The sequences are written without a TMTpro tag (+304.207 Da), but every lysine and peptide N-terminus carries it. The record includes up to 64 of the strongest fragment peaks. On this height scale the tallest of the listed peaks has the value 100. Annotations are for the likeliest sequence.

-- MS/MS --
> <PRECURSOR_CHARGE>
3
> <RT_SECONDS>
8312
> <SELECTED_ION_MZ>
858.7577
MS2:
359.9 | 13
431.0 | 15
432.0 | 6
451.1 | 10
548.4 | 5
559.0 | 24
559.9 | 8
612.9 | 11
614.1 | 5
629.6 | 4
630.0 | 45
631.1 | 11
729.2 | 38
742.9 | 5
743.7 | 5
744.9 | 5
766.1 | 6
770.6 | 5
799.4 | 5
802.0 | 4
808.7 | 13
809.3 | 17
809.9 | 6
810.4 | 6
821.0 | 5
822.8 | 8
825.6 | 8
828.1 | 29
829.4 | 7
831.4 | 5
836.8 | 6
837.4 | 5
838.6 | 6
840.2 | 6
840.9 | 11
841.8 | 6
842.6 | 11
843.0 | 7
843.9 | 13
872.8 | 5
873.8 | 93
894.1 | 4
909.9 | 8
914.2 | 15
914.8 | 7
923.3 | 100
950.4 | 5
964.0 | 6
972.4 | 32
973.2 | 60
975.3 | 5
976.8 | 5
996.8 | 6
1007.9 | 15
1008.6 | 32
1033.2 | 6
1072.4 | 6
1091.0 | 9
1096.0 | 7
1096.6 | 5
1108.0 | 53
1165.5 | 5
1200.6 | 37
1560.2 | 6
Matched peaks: 359.9 y3, 431.0 y4, 559.0 y5, 630.0 y6, 729.2 y7, 828.1 y8, 809.3 b4, 873.8 b12^2, 923.3 b13^2, 1008.6 b15^2, 1072.4 b16^2, 1108.0 b17^2, 1200.6 b19^2, 914.2 b13-H2O^2, 973.2 b14^2 or y9-H2O, 432.0 y4 M+1, 559.9 y5 M+1, 631.1 y6 M+1
Peptide call: IDYLTADEEDNYVVAQANAR
How sure: 90%
Mods: only the fixed ones
Chemical formula: C105[13C]7H173N27[15N]2O40
Mass error: -2.2 ppm

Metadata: Taxon: Bacillus phage SPO1. Recorded for this sample: material: phage-infected cell lysate; extract: soluble protein after heat treatment (PISA); multiplexed conditions: buffer control, 3′3′-cGAMP 200 µM, 3′3′-cGG 200 µM; heat gradient 48–58 °C. Cleavage enzyme: trypsin. Recorded with CID fragmentation (instrument: Orbitrap Eclipse). Fragment tolerance: 0.5 m/z.